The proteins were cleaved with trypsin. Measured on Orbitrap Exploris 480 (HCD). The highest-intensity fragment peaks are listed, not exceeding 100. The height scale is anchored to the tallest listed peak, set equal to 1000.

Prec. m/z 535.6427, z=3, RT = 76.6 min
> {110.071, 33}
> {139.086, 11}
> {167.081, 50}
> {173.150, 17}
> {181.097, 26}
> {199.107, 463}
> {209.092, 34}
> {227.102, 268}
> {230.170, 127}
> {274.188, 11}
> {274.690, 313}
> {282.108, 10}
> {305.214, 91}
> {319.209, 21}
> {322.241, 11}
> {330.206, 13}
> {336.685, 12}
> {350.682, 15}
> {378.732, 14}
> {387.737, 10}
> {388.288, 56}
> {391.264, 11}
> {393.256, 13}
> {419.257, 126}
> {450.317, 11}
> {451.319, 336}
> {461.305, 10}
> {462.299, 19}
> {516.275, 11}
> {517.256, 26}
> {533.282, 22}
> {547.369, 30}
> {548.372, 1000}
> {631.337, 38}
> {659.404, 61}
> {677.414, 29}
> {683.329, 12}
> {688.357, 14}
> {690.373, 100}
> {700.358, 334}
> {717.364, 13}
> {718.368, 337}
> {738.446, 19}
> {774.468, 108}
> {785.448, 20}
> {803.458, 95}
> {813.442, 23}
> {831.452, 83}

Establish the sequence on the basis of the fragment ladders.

With a charge of 3+, the precursor at m/z 535.6427 amounts to 1603.906 Da as a neutral molecule.

From a start of water plus a proton (19.018), the y ions read from the C-terminal end:
y1 451.319: +432.301 = K(+304.21)
y2 548.372: +97.053 = P
y3 677.414: +129.042 = E
y4 774.468: +97.054 = P
Final y -> MH+: 830.45 = an unread stretch

b ions in order from the N-terminus, measured from a proton (1.007):
b1 419.257: +418.250 = N with the terminal +304.21
b3 631.337: +212.080 = tentatively D + P, order unknown
b4 718.368: +87.031 = S
b5 831.452: +113.084 = L/I

Together the steps give (+304.21)-N[gap 212.080]SLPEPK(+304.21), with each open stretch written as its mass. Read L as L or I.

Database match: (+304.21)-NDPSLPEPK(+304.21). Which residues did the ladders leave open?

The gap of 212.080 is DP, calculated 212.080.
Its calculated mass is 1603.907 Da, and the precursor gives 1603.906.

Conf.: 99%
Fragment annotation:
199.107  internal PE-CO
209.092  internal PE-H2O
227.102  internal PE
274.690  y2^2
305.214  intact tag
330.206  y3-H2O^2
378.732  y4-H2O^2
387.737  y4^2
391.264  a1
419.257  b1
451.319  y1
516.275  b2-H2O
517.256  b2-NH3
548.372  y2
631.337  b3
659.404  y3-H2O
677.414  y3
690.373  a4
700.358  b4-H2O
718.368  b4
774.468  y4
803.458  a5
813.442  b5-H2O
831.452  b5